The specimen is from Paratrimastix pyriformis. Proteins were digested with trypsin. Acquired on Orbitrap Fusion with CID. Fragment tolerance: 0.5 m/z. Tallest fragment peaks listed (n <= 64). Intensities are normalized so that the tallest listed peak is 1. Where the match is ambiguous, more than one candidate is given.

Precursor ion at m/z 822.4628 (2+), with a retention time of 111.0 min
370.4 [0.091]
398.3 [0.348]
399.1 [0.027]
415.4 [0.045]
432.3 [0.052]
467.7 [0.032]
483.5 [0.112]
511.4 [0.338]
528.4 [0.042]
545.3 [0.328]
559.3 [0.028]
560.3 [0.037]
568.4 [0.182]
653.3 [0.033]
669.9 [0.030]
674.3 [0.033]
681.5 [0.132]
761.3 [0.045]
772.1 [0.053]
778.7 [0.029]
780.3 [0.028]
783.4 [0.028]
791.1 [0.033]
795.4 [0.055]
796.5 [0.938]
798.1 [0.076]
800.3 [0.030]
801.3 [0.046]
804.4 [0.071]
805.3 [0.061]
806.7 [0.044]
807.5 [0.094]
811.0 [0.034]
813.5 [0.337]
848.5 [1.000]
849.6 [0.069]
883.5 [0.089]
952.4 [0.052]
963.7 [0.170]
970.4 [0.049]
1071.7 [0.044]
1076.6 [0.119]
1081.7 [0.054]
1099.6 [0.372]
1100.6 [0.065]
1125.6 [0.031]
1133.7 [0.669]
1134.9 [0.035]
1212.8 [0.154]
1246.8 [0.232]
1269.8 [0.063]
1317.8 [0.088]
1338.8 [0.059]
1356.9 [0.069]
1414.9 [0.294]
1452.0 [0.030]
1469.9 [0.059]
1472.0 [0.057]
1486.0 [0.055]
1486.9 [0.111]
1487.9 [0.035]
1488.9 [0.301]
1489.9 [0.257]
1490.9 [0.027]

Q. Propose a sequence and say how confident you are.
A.
#1 (+229.16)-PALGLDSSEIGSLR - 0.99

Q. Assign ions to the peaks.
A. {"a2": 370.4, "b2": 398.3, "y4": 432.3, "a3": 483.5, "b3": 511.4, "y5-NH3": 528.4, "y5": 545.3, "b4": 568.4, "y6": 674.3, "b5": 681.5, "b6": 796.5, "precursor-H2O++": 813.5, "y8": 848.5, "y8 iso1": 849.6, "b7": 883.5, "y9": 963.7, "b8": 970.4, "a9": 1071.7, "y10": 1076.6, "b9-H2O": 1081.7, "b9": 1099.6, "b9 iso1": 1100.6, "y11": 1133.7, "y11 iso1": 1134.9, "b10": 1212.8, "y12": 1246.8, "b11": 1269.8, "y13": 1317.8, "b12-H2O": 1338.8, "b12": 1356.9, "b13-H2O": 1452.0, "b13": 1469.9}